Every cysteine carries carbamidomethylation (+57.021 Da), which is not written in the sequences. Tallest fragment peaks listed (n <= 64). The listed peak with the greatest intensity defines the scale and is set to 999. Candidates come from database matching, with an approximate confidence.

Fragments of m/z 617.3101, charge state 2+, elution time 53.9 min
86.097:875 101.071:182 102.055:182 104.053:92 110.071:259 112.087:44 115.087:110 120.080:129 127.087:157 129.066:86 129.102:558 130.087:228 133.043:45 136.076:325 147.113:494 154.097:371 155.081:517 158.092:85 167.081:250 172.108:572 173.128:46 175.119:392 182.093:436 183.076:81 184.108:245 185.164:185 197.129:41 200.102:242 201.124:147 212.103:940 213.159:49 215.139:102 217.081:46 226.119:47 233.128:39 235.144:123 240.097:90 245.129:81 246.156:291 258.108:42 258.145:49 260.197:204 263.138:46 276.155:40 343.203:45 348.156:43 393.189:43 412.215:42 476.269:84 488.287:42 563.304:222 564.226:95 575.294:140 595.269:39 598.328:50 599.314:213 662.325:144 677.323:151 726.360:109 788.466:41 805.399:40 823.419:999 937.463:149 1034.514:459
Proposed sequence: QAPNPYSSEIK, firm
Mods: none
Molecular formula: C54H84N14O19
Explained intensity: 62%
Backbone bonds with an ion: 8 of 10
Measured neutral mass: 1232.606 Da
Residues the ladder does not order: Q1-A2, S8-E9
Peak annotations: {"y1": 147.113, "y2": 260.197, "y4": 476.269, "y5": 563.304, "y6": 726.360, "y7": 823.419, "y7^2+": 412.215, "y8": 937.463, "y9": 1034.514, "b2": 200.102, "y1-H2O": 129.102, "y1-NH3": 130.087, "b2-H2O": 182.093, "b2-NH3": 183.076, "b4-H2O": 393.189, "a1": 101.071, "a2": 172.108, "PN-CO internal": 184.108, "PN internal": 212.103, "SE internal": 217.081, "PYS internal": 348.156, "PYSSE internal": 564.226, "immonium L/I": 86.097, "immonium E": 102.055, "immonium Y": 136.076}

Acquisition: The sample was sourced from Homo sapiens. The sample: material: cell line; strain: OVKATE. Protease for the digest: trypsin. Method used for fragmentation: HCD.